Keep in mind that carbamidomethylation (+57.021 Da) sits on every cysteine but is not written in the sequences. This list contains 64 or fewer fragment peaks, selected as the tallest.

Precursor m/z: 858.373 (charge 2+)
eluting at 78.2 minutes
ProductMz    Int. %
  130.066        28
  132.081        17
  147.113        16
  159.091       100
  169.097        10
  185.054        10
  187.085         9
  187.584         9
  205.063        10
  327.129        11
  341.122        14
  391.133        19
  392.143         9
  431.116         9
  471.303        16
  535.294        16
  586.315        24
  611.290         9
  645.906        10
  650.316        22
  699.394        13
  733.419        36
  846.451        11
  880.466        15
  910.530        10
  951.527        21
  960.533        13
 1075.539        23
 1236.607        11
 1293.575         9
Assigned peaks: y1 (147.113) | imm. W (159.091) | b3-18 (341.122) | y4 (535.294) | y5 (650.316) | y9-64 (1075.539)
Peptide: GDWSMDNFIDM(ox)QIK
Probability correct: 60%
Measured neutral mass: 1714.731 Da

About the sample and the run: The study's record names Streptococcus pneumoniae TIGR4 and Streptococcus pneumoniae D39. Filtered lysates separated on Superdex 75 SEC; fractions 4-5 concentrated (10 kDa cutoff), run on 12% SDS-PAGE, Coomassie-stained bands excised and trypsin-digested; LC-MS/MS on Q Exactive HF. Peptides were produced with trypsin as the protease. Source instrument: Q Exactive HF.